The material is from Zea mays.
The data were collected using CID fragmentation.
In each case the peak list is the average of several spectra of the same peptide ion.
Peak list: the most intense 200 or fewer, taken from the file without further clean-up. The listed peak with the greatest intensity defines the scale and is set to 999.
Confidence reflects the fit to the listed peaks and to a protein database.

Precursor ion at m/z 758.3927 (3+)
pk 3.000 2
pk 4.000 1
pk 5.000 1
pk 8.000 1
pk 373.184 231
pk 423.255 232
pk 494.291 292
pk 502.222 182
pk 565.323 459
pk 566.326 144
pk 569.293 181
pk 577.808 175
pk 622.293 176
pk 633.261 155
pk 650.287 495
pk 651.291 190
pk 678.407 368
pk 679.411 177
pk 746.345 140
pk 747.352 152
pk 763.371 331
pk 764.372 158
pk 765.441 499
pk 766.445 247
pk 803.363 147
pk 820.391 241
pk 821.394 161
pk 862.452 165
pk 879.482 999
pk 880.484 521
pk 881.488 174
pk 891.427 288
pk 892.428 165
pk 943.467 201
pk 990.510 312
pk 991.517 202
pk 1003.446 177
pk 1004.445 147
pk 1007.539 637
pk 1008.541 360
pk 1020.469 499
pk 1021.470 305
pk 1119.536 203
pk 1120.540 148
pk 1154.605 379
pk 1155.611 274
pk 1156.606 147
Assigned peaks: 423.255 (y3 +YIK); 494.291 (y4 +A); 565.323 (y5 +A); 678.407 (y6 +L); 765.441 (y7 +S); 879.482 (y8 +N); 1007.539 (y9 +Q); 1154.605 (y10 +F); 577.808 (y10++); 373.184 (b3 +MLQ); 650.287 (b5 +NY); 763.371 (b6 +L); 820.391 (b7 +G); 891.427 (b8 +A); 1020.469 (b9 +E); 1119.536 (b10 +V); 862.452 (y8-NH3); 990.510 (y9-NH3); 569.293 (y10-NH3++); 633.261 (b5-NH3); 746.345 (b6-NH3); 803.363 (b7-NH3); 1003.446 (b9-NH3); 622.293 (a5); 566.326 (y5 isotope); 651.291 (b5 isotope); 679.411 (y6 isotope); 764.372 (b6 isotope); 766.445 (y7 isotope); 821.394 (b7 isotope); 880.484 (y8 isotope); 881.488 (y8 2nd isotope); 892.428 (b8 isotope); 991.517 (y9-NH3 isotope); 1004.445 (b9-NH3 isotope); 1008.541 (y9 isotope); 1021.470 (b9 isotope); 1120.540 (b10 isotope); 1155.611 (y10 isotope); 1156.606 (y10 2nd isotope)
Sequence: MLQNYLGAEVFQNSLAAYIK
Confidence: high, 99%
Chemical formula: C104H161N25O30S
Explained intensity: 95%
Bond coverage: 14 of 19
Residues whose order the peaks leave open: M1-Q3, N4-Y5, Y18-K20